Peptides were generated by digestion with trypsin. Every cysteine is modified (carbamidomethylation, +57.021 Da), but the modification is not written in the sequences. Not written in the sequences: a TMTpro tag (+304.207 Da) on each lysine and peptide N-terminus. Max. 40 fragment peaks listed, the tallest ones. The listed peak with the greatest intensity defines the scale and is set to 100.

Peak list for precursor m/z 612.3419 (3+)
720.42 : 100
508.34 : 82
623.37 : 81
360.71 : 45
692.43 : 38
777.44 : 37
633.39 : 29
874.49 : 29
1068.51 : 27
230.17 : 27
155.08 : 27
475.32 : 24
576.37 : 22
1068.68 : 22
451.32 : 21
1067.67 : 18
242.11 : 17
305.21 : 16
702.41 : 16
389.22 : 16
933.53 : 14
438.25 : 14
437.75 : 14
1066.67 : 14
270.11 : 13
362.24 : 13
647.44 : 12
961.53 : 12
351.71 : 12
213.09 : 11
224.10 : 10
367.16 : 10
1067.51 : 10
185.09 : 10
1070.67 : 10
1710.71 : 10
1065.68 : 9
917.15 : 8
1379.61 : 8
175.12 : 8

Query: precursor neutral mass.
The m/z less the proton mass (1.00728), all multiplied by 3, is 1834.004 Da.

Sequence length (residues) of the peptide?
Residue count: 14.

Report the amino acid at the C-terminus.
Lysine, symbol K.

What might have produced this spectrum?
GLTGSPGSPGPDGK - 99%

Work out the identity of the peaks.
720.42 → b5
508.34 → y2
623.37 → y3
360.71 → y4++
692.43 → a5
777.44 → y5
633.39 → b4
874.49 → b7
155.08 → internal-PG
475.32 → b2
576.37 → b3
451.32 → y1
242.11 → internal-GSP
305.21 → cleaved tag
702.41 → b5-H2O
389.22 → y5++
933.53 → a8
438.25 → y6++ isotope
437.75 → y6++
270.11 → internal-GPD
362.24 → b1
961.53 → b8
351.71 → y4-H2O++
213.09 → internal-PD
224.10 → internal-GSP-H2O
367.16 → internal-PGPD
185.09 → internal-SP

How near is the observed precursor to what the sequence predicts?
Calculated m/z 612.3433 implies an error of -2.3 ppm.